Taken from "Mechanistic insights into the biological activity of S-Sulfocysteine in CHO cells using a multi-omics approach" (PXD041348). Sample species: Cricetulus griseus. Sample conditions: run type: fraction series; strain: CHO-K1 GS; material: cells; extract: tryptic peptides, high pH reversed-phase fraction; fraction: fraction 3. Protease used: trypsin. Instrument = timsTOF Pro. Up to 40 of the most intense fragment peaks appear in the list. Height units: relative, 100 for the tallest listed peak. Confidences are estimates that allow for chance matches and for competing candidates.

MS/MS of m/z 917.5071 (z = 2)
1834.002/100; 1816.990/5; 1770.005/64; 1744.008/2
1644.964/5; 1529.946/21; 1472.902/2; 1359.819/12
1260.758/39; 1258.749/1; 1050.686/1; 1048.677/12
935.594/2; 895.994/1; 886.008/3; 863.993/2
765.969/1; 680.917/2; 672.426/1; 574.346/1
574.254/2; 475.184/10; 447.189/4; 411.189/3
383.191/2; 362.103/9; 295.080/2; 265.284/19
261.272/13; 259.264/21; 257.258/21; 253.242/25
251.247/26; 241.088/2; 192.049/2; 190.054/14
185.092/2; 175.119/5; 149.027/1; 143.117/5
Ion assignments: 175.119: y1 | 935.594: y6 | 1048.677: y7 | 1260.758: y9 | 1359.819: y10 | 1472.902: y11 | 1529.946: y12 | 1644.964: y13 | 190.054: b1 | 362.103: b3 | 475.184: b4 | 574.254: b5 | 411.189: b4-CH4SO | 447.189: a4 | 1834.002: precursor
ID: [Acetyl]-M[Oxidation]DGIVPDIAVGTK[TMTpro]R
How sure: 99%
Lower-ranked matches: none
PTMs: acetylation on the N-terminus, oxidation on M1 and a TMTpro tag on K13 | Monoisotopic mass: 1832.9991 Da | Mass error: +0.3 ppm | Matched intensity: 52% | Order taken from the database: P6-D7, A9-K13